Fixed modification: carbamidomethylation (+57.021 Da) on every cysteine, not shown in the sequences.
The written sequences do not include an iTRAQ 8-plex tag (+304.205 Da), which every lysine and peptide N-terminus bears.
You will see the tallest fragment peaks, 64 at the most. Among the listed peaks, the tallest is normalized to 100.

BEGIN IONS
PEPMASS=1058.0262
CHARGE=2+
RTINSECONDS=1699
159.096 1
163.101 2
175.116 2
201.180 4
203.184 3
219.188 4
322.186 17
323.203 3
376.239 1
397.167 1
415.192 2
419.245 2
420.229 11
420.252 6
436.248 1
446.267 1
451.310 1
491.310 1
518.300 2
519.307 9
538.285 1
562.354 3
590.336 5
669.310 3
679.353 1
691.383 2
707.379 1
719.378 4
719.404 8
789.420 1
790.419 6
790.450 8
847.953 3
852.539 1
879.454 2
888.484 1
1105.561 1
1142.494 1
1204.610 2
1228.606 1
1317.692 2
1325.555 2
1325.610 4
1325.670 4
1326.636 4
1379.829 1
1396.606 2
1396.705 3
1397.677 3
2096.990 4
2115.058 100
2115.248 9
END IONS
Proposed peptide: DVAEAPSTEIEMTDFR
Posterior probability: 0.99
Formula: C83[13C]7H143N22[15N]O33S
Calculated monoisotopic mass: 2114.0145 Da
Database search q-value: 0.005
Neutral mass: 2114.038 Da
Residues the ladder does not order: D1-V2, P6-E9, M12-D14
Annotated peaks: y2 at 322.186, b2 at 519.307, b5 at 790.419, b3 at 590.336, y11 at 1325.610, b4 at 719.378, y5 at 669.310, a3 at 562.354, b9 at 1204.610, b10 at 1317.692, y1 at 175.116, a2 at 491.310

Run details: The sample comes from Arachis hypogaea. Conditions of this sample: run type: fraction series; material: shell; extract: high-pH reversed-phase peptide fraction; itraq channels: mixed treatment conditions. Peptides were produced with trypsin as the protease. Which instrument? TripleTOF 5600.